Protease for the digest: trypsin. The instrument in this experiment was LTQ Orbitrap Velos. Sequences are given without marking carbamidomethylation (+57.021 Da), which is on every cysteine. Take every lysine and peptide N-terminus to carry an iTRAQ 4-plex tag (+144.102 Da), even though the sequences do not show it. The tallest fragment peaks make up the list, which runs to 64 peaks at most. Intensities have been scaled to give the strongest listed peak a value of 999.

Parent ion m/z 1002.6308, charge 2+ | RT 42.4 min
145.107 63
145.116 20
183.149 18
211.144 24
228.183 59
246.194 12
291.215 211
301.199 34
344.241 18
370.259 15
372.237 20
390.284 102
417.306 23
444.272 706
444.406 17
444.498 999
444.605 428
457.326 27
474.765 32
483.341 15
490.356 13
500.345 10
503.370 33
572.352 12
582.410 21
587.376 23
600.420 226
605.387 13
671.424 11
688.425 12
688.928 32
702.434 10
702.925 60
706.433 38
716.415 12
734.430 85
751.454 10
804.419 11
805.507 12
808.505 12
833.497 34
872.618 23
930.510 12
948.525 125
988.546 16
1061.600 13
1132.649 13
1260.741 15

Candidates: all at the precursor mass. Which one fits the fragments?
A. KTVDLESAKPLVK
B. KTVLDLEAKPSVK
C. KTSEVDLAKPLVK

C; KTSEVDLAKPLVK.

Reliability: 0.99
Assignments: {"y1": 291.215, "y2": 390.284, "y3": 503.370, "y4": 600.420, "y5": 872.618, "b1": 417.306, "b3": 605.387, "b4": 734.430, "b5": 833.497, "b6": 948.525, "b6++": 474.765, "b7": 1061.600, "b8": 1132.649, "b9++": 702.925, "b10++": 751.454, "y4-H2O": 582.410, "b2-H2O": 500.345, "b3-H2O": 587.376, "b4-H2O": 716.415, "b6-H2O": 930.510, "a2": 490.356, "a4": 706.433, "a5": 805.507, "internal LAK": 457.326, "internal KPL": 483.341, "internal DLAK": 572.352}